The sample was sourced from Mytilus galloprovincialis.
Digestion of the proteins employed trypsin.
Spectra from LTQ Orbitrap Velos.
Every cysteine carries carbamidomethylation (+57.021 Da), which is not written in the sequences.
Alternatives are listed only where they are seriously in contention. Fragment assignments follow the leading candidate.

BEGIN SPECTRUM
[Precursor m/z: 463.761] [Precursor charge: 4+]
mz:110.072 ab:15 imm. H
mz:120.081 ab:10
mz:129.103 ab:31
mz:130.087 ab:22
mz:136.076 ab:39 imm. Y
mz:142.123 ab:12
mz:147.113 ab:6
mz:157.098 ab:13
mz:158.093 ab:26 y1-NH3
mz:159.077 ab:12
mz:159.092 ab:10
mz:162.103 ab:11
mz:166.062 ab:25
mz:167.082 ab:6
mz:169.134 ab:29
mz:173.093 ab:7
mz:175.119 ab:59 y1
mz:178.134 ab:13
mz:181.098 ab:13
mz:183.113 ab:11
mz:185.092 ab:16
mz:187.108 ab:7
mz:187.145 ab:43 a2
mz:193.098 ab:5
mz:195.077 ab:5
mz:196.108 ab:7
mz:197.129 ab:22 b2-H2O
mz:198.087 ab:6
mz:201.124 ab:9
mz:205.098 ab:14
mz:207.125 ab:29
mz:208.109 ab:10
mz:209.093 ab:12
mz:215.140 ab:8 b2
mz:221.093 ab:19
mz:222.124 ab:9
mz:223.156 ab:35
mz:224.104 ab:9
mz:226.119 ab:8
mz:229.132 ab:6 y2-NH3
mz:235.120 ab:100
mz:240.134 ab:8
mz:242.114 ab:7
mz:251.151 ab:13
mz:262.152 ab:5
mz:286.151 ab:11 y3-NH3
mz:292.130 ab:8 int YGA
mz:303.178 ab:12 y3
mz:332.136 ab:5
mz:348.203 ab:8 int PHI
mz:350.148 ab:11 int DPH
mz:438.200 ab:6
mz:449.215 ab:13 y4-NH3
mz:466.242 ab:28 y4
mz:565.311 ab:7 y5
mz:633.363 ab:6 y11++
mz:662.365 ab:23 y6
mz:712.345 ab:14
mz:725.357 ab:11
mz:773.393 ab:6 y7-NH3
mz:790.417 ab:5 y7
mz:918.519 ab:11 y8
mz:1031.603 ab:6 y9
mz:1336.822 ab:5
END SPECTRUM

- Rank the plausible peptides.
  ITTGVDPHIKQPVYGAR
Probability: 99%

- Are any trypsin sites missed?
  1 skipped, after K10.

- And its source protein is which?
  EF-hand domain-containing protein (MGAL_10B077655, A0A8B6E1Q4), residues 323 to 339 (other genes whose proteins hold it: 1).